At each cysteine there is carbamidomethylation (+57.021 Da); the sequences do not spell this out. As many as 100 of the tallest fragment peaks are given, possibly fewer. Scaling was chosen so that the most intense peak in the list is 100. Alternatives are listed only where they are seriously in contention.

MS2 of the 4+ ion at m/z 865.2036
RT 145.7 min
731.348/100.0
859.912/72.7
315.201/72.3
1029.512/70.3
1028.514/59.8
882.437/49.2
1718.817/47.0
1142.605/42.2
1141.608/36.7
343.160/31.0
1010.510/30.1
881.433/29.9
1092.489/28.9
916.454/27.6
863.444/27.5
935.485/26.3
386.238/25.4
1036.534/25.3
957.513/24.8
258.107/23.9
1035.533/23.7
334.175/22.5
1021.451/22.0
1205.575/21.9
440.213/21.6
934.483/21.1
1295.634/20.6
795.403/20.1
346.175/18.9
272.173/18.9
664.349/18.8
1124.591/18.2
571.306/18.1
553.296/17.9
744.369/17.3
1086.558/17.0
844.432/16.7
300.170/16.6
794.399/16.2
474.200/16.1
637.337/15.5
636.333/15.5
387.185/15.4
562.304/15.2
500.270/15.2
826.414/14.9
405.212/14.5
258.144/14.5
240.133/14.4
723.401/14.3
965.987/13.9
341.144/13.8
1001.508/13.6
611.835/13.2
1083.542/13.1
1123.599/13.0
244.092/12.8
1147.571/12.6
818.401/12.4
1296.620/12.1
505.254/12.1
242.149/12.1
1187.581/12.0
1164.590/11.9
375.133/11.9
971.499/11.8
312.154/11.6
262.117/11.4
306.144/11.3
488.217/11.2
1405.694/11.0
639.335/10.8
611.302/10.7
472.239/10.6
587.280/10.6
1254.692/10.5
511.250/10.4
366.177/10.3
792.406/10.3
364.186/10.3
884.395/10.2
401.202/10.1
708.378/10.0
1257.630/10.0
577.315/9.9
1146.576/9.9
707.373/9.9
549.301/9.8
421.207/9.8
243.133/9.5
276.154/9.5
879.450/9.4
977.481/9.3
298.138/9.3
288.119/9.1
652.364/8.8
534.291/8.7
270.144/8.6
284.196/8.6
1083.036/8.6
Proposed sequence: VSAEIAPDVQIVAYAVLPSETVIAHSADFSTEK, 0.90
Formula: C155H245N37O52
Share of listed intensity explained: 31%
Bond coverage: 18 of 32
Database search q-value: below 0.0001
Precursor neutral mass: 3456.785 Da
Order not shown by the fragments: V1-A3, P7-Q10, V12-A13, P18-E20, T21-V22, S26-D28, F29-T31, E32-K33
Fragment assignments: 240.133 -> b3-H2O, 258.144 -> b3, 276.154 -> y2, 284.196 -> int. IVA, 288.119 -> int. SAE, 306.144 -> int. AYA, 312.154 -> int. PDV, 334.175 -> int. VAY, 343.160 -> int. DVQ, 387.185 -> b4, 401.202 -> int. SAEI, 405.212 -> int. VAYA, 440.213 -> int. PDVQ, 500.270 -> b5, 553.296 -> b6-H2O, 571.306 -> b6, 611.302 -> y5, 652.364 -> int. PDVQIV, 859.912 -> y16 2+, 884.395 -> y8, 916.454 -> y17 2+, 965.987 -> y18 2+, 1001.508 -> y19 2+, 1010.510 -> b10, 1021.451 -> y9, 1083.036 -> y20 2+, 1083.542 -> y20 2+ iso1, 1092.489 -> y10, 1123.599 -> b11, 1205.575 -> y11, 1405.694 -> y13, 1718.817 -> y16
Apparently also in the isolation window: LSYVALDFEQEMQTAAQSSTLEK/3 at m/z 863.75, with 364.186 -> b3, 534.291 -> b5, 577.315 -> y5, 664.349 -> y6, 792.406 -> y7, 863.444 -> y8, 934.483 -> y9, 1035.533 -> y10

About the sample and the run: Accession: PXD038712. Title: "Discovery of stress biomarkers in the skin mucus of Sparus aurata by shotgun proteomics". Taxonomy: Sparus aurata. Recorded for this sample: material: skin mucus; treatment: hypoxia. Cleaved with trypsin. Instrument | Q Exactive.